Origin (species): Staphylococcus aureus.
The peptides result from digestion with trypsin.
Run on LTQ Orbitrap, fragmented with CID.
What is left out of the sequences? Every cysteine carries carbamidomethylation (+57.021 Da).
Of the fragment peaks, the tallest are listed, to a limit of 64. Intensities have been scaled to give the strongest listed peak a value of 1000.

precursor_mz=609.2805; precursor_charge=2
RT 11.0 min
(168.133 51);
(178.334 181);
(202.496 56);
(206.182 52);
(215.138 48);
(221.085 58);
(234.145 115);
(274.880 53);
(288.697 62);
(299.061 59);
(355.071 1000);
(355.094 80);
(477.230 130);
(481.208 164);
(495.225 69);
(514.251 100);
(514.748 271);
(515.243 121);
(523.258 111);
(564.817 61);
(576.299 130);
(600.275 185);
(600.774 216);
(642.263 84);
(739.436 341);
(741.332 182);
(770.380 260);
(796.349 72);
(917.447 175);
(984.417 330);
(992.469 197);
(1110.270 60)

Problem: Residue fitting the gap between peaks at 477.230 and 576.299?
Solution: They sit 99.069 apart, and that matches valine (V) (residue mass 99.068).

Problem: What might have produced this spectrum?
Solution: GDQFGHVNESK (high, 99%)

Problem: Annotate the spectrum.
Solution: 234.145 = y(2), 477.230 = y(4), 576.299 = y(5), 770.380 = y(7), 917.447 = y(8), 523.258 = y(9)++, 642.263 = b(6), 741.332 = b(7), 984.417 = b(9), 514.251 = y(9)-H2O++, 514.748 = y(9)-NH3++, 600.275 = precursor-H2O++, 600.774 = precursor-NH3++

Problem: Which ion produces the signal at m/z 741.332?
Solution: The identity of the m/z 741.332 peak is b(7): the first 7 residues (GDQFGHV), charge 1+.

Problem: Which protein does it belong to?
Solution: Arginine--tRNA ligase (argS, Q932F6), residues 109 to 119.

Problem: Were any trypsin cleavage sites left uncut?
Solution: Zero.